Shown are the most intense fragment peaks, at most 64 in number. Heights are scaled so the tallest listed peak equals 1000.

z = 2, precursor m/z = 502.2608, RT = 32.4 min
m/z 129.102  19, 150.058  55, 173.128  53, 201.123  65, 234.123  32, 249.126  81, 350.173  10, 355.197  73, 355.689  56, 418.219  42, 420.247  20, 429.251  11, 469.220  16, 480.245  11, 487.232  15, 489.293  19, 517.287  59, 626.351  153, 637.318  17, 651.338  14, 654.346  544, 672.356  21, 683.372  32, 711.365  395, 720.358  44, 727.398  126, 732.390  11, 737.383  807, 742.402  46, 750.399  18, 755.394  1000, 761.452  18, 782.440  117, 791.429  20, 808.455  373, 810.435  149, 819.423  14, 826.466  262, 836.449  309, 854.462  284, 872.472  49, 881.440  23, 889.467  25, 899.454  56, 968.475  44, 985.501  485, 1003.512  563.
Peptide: NFRVHTVM, confident
Precursor error: +0.1 ppm
Explained intensity: 69%
From protein: Interleukin enhancer-binding factor 2 (ILF2, Q12905)
Residues whose order the peaks leave open: none
Fragment annotation:
m/z 129.102  19 none, 150.058  55 y1+, 173.128  53 TV-CO internal, 201.123  65 TV internal, 234.123  32 a2+, 249.126  81 y2+, 350.173  10 y3+, 355.197  73 none, 355.689  56 none, 418.219  42 b3+, 420.247  20 none, 429.251  11 none, 469.220  16 y4-H2O+, 480.245  11 none, 487.232  15 y4+, 489.293  19 a4+, 517.287  59 b4+, 626.351  153 a5+, 637.318  17 b5-NH3+, 651.338  14 none, 654.346  544 b5+, 672.356  21 none, 683.372  32 none, 711.365  395 none, 720.358  44 none, 727.398  126 a6+, 732.390  11 none, 737.383  807 b6-H2O+, 742.402  46 y6+, 750.399  18 none, 755.394  1000 b6+, 761.452  18 none, 782.440  117 none, 791.429  20 none, 808.455  373 none, 810.435  149 none, 819.423  14 none, 826.466  262 a7+, 836.449  309 b7-H2O+, 854.462  284 b7+, 872.472  49 none, 881.440  23 none, 889.467  25 y7+, 899.454  56 none, 968.475  44 none, 985.501  485 none, 1003.512  563 parent+.

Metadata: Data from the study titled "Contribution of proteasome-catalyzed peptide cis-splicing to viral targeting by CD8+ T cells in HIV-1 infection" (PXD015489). Sample organism: Homo sapiens. The study asks whether proteasome-catalyzed peptide cis-splicing generates HLA class I-bound HIV-1 epitopes on infected cells. HLA-I peptides were immunoprecipitated from HIV-1-infected and uninfected human cell lines (C8166 T cells and CD4.221 single HLA allele transfectants) and sequenced de novo by LC-MS/MS to find spliced viral peptides. Sample conditions: strain: C8166; material: T cell line cells; treatment: HIV-1 IIIB infection; extract: HLA class I-bound peptides (W6/32 immunoprecipitation). Enzyme field: none; sample not digested. Instrument of acquisition: Orbitrap Fusion Lumos.